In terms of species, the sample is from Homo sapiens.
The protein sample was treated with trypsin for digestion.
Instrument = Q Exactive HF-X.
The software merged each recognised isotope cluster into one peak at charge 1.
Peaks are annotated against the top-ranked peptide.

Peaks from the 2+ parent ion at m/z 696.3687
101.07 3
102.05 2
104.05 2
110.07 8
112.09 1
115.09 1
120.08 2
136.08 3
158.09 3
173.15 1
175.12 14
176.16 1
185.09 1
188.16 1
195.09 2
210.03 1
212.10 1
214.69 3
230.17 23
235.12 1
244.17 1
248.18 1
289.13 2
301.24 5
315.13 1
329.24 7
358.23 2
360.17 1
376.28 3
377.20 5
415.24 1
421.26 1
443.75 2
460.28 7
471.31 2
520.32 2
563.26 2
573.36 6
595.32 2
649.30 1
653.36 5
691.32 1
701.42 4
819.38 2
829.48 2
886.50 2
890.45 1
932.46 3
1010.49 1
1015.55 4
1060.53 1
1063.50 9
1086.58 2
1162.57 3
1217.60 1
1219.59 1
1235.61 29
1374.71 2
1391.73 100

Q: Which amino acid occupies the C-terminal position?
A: Arginine, written R.

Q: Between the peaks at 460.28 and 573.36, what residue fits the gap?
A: The gap equals 113.08 and corresponds to leucine or isoleucine (L/I), which has a residue mass of 113.08.

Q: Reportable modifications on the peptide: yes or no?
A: Yes, it has a TMT 6/10/11-plex tag on the N-terminus.

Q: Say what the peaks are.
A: y1 (175.12); y3 (377.20); y5 (563.26); y6 (691.32); y7 (819.38); y8 (932.46); y9 (1063.50); b1 (329.24); b2 (460.28); b3 (573.36); b4 (701.42); b5 (829.48); b6 (886.50); b7 (1015.55); b8 (1086.58); y1-17 (158.09); y2-17 (289.13); y3-17 (360.17); a1 (301.24); p (1391.73); internal QGE (315.13); imm Q (101.07); imm E (102.05); imm M (104.05); imm R-17 (112.09); whole tag (230.17)

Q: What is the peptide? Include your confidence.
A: [TMT6plex]-VMLQQGEAMR (0.99)

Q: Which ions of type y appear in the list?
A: y1, y3, y5, y6, y7, y8 and y9.

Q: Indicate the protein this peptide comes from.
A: RanBP-type and C3HC4-type zinc finger-containing protein 1 (RBCK1, Q9BYM8), residues 437 to 446.

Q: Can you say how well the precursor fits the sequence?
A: Calc. m/z 696.3705, error -2.5 ppm.

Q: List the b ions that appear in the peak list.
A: b1, b2, b3, b4, b5, b6, b7 and b8.